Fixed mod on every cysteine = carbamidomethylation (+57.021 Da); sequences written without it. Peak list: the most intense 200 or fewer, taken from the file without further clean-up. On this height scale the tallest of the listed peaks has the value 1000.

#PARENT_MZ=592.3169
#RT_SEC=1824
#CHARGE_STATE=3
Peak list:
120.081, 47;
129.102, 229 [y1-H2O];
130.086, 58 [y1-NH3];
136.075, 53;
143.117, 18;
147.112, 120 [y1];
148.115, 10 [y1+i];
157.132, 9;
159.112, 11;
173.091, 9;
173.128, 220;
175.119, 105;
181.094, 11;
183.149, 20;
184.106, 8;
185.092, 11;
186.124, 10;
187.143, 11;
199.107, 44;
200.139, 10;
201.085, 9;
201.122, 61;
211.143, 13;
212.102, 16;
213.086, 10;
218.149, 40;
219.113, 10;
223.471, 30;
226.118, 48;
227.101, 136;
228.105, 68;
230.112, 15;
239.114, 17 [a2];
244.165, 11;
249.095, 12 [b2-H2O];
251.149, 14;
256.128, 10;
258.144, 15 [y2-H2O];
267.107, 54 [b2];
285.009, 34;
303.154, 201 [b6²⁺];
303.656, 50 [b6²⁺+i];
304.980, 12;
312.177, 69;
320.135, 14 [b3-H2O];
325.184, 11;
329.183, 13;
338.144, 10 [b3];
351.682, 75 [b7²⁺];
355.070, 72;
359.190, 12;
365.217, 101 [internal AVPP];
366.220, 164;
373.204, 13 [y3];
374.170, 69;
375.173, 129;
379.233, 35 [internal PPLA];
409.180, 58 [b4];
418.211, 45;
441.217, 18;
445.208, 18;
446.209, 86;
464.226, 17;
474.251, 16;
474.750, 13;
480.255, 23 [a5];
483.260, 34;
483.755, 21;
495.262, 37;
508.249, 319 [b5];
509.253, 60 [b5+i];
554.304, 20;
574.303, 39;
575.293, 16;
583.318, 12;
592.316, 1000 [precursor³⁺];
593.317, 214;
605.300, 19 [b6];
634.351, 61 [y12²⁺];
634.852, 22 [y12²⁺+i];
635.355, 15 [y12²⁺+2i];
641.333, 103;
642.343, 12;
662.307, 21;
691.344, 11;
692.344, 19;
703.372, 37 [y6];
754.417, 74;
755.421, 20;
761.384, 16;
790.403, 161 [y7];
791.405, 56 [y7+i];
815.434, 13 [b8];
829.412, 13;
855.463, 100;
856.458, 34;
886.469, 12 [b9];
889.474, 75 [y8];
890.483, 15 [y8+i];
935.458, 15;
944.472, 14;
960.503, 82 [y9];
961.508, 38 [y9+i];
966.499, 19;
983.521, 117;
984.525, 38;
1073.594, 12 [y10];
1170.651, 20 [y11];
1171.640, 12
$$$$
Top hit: HEAAVPPLAVSSSRPEK, high, 99%
Calculated monoisotopic mass: 1773.9373 Da | Mass error: -4.8 ppm | Share of listed intensity explained: 52% | Source protein: Zinc finger CCCH domain-containing protein 14 (Zc3h14, Q8BJ05) | Location: 110-126 | Measured neutral mass: 1773.929 Da | Stretches of unproven order: H1-E2, S12-R14, P15-E16

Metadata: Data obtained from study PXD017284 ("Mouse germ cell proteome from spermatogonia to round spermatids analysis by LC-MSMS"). This one is from Mus musculus. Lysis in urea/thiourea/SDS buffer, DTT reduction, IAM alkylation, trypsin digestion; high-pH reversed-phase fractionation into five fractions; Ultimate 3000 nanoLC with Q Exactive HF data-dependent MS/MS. Sample conditions: material: male germ cells; fraction: fraction 2. Cleaved with trypsin. The mass spectrometer used was Q Exactive HF, with HCD as the fragmentation method.